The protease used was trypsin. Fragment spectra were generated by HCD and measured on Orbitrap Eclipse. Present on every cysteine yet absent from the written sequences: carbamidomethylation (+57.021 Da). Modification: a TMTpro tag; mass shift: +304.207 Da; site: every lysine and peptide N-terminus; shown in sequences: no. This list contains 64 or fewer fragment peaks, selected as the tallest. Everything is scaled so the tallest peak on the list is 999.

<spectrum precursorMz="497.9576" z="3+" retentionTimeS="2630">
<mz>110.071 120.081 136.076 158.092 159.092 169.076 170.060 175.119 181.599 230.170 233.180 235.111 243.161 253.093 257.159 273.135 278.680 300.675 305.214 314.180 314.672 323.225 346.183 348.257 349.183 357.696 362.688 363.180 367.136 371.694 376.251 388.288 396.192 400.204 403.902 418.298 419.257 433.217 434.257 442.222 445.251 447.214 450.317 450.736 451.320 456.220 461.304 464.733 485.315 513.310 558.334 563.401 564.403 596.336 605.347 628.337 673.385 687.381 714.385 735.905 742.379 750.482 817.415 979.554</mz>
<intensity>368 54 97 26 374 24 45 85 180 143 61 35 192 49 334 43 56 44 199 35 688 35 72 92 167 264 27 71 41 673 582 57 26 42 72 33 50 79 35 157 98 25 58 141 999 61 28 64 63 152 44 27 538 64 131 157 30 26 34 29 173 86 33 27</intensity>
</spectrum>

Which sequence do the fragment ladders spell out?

The precursor is at m/z 497.9576, its charge is 3+, and its neutral mass is 1490.851 Da.

Reading from the C-terminal end, the y series starts at water plus a proton (19.018):
y1 451.320: +432.302 = K(+304.21)
y2 564.403: +113.083 = L/I
y3 750.482: +186.079 = W
y5 979.554: +229.072 = a gap that fits D + N (order open)
Subtracting the last y ion from MH+: 512.30 = a gap that fits A + H, after taking off the terminal +304.21 (order open)

b series, N-terminal residue first, counted from a proton (1.007):
b1 376.251: +375.244 = A with the terminal +304.21
b2 513.310: +137.059 = H
b3 628.337: +115.027 = D
b4 742.379: +114.042 = N
Delta mass, final b ion to full peptide (MH+ minus water): 731.47 = an unread stretch

AHDNWLK matches; calculated mass 1490.849 Da. The masses do not tell L from I, so that choice is not read from the ladders.

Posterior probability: 0.99
Explained peaks: y1 +K = 451.320, y2 +L = 564.403, y3 +W = 750.482, y5 +DN = 979.554, b1 +A = 376.251, b2 +H = 513.310, b2++ = 257.159, b3 +D = 628.337, b3++ = 314.672, b4 +N = 742.379, b4++ = 371.694, b5++ +W = 464.733, b4-H2O++ = 362.688, b4-NH3++ = 363.180, b5-NH3++ = 456.220, a1 = 348.257, a2 = 485.315, a4 = 714.385, HD internal = 253.093, HDN internal = 367.136, imm. H = 110.071, imm. W = 159.092, whole tag = 305.214